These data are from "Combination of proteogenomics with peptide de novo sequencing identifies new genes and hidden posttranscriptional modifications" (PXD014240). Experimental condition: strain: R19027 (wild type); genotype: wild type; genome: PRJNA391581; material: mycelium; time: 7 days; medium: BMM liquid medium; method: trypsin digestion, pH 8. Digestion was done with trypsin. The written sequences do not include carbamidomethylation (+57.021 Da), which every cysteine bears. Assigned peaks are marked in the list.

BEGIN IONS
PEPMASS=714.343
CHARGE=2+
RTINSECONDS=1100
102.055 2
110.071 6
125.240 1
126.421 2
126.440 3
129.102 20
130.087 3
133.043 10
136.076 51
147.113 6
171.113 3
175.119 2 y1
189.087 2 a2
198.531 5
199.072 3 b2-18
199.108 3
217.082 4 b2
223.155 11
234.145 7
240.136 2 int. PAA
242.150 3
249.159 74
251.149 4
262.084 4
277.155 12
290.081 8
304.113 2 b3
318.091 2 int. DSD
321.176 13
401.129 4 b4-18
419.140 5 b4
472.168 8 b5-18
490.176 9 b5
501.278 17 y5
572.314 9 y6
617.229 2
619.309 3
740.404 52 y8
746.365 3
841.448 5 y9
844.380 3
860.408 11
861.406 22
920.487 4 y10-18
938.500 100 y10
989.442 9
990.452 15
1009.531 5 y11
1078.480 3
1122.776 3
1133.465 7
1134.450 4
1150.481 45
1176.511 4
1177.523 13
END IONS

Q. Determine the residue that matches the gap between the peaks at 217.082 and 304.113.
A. Here the gap is 87.031, a match for serine (S) with its residue mass of 87.032.

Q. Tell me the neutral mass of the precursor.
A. Neutral mass: 1426.671 Da; formula: (m/z − 1.00728) × 2.

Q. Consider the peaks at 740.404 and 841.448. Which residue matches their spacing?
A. The gap equals 101.044 and corresponds to threonine (T), which has a residue mass of 101.048.

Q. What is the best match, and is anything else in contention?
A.
* TDSDAPTPAAPAASR - confident